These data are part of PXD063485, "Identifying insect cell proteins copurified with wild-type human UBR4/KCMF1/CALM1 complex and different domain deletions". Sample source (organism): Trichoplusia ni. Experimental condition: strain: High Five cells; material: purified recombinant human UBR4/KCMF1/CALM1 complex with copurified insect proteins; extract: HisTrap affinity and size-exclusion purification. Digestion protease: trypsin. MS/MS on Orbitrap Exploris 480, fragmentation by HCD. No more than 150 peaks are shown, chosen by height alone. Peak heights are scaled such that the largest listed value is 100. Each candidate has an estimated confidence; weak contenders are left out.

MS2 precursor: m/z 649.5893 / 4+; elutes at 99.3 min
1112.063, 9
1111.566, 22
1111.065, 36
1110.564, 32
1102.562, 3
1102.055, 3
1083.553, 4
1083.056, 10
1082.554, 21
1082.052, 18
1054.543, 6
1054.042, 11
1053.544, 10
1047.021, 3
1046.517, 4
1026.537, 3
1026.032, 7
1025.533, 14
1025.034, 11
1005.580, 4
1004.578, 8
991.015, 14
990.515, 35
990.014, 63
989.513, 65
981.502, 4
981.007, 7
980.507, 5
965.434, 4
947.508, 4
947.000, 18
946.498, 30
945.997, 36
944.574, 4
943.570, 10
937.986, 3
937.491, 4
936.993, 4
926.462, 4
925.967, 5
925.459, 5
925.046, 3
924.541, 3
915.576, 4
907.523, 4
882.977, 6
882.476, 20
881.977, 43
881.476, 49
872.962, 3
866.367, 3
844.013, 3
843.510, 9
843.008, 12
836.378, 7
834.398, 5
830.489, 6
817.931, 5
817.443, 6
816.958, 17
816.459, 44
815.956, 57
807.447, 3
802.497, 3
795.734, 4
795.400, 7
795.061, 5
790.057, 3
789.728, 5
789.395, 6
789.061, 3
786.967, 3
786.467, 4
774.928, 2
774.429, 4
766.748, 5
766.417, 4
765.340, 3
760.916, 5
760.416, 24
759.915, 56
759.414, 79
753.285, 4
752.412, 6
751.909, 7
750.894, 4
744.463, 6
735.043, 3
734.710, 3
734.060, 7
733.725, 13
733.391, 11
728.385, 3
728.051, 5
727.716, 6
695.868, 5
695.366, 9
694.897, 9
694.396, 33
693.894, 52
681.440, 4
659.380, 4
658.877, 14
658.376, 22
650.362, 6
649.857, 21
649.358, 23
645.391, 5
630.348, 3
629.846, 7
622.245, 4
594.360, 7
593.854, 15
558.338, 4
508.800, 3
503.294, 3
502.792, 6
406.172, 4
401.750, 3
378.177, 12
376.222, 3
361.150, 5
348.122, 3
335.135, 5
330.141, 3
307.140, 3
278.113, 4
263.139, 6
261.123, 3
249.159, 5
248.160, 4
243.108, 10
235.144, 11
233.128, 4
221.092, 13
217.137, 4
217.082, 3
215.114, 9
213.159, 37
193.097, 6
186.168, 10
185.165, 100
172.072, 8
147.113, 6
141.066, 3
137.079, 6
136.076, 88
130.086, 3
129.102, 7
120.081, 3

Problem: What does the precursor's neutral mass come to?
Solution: It is 2594.328 Da, since (m/z − 1.00728) × 4 gives that value.

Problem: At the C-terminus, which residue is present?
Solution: K (lysine).

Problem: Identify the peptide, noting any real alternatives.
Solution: VIYGGGASEMLMAEAVSRVAARTAGK 0.99

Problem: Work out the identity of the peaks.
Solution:
y1-18: 129.102
y1-17: 130.086
imm Y: 136.076
imm Y isotope: 137.079
y1: 147.113
GGG internal: 172.072
a2: 185.165
a2 isotope: 186.168
YG-28 internal: 193.097
b2: 213.159
SE internal: 217.082
YG internal: 221.092
GGGA internal: 243.108
YGG internal: 278.113
YGGG internal: 335.135
SEM internal: 348.122
b3: 376.222
y10^2: 508.800
y11^2: 558.338
y12^2: 593.854
y12^2 isotope: 594.360
y13^2: 658.376
y13^2 isotope: 658.877
y13^2 2nd isotope: 659.380
y14^2: 693.894
y14^2 isotope: 694.396
y14^2 2nd isotope: 694.897
y15-17^2: 750.894
y15^2: 759.414
y15^2 isotope: 759.915
y15^2 2nd isotope: 760.416
y15^2 3rd isotope: 760.916
y24^3: 795.061
y24^3 isotope: 795.400
y24^3 2nd isotope: 795.734
y16-17^2: 807.447
y16^2: 815.956
y16^2 isotope: 816.459
y16^2 2nd isotope: 816.958
b9: 834.398
y17-17^2: 872.962
y17^2: 881.476
y17^2 isotope: 881.977
y17^2 2nd isotope: 882.476
y17^2 3rd isotope: 882.977
y18-18^2: 936.993
y18-18^2 isotope: 937.491
y18-18^2 2nd isotope: 937.986
y18^2: 945.997
y18^2 isotope: 946.498
y18^2 2nd isotope: 947.000
y18^2 3rd isotope: 947.508
b10: 965.434
y19-18^2: 980.507
y19-18^2 isotope: 981.007
y19-18^2 2nd isotope: 981.502
y19^2: 989.513
y19^2 isotope: 990.014
y19^2 2nd isotope: 990.515
y19^2 3rd isotope: 991.015
y20^2: 1025.034
y20^2 isotope: 1025.533
y20^2 2nd isotope: 1026.032
y20^2 3rd isotope: 1026.537
y21^2: 1053.544
y21^2 isotope: 1054.042
y21^2 2nd isotope: 1054.543
y22^2: 1082.052
y22^2 isotope: 1082.554
y22^2 2nd isotope: 1083.056
y22^2 3rd isotope: 1083.553
b22-17^2: 1102.055
b22-17^2 isotope: 1102.562
b22^2: 1110.564
b22^2 isotope: 1111.065
b22^2 2nd isotope: 1111.566
b22^2 3rd isotope: 1112.063